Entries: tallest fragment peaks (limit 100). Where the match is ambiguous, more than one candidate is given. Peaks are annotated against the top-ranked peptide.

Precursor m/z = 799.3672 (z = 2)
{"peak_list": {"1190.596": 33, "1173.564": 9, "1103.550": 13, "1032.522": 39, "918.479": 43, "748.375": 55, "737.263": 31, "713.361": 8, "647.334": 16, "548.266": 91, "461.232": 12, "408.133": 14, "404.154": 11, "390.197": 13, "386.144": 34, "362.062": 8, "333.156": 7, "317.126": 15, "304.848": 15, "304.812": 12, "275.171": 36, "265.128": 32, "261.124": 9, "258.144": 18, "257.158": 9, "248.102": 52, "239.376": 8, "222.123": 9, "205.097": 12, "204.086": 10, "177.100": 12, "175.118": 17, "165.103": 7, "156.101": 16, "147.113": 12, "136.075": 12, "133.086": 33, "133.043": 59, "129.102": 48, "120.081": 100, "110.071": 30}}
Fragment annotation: imm F at 120.081, y5 at 548.266, imm C(cam) at 133.043, y7 at 748.375, b2 at 248.102, y1-H2O at 129.102, y9 at 918.479, y10 at 1032.522, y2 at 275.171, y12 at 1190.596, b7 at 737.263, y2-NH3 at 258.144, y6 at 647.334, b3 at 408.133, y11 at 1103.550, y3 at 390.197, y1 at 147.113, y4 at 461.232, y2-H2O at 257.158, y12-NH3 at 1173.564
Rank 1: (carb)-GFC(cam)SANGITVSADQK 0.99
Elemental formula: C65H104N20O25S
Calculated mass: 1596.7202 Da
Mass error: -0.2 ppm
Bonds covered: 13 of 14
From protein: Serum paraoxonase/lactonase 3 (PON3, Q15166)
Residues: 218-232
Species: Homo sapiens
Precursor neutral mass: 1596.720 Da
Order not shown by the fragments: G1-F2

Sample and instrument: Organism: Homo sapiens. Recorded for this sample: material: liver tissue; method: LC-MS/MS, Q Exactive HF. Proteolysis was carried out with trypsin. Peptides were fragmented with HCD.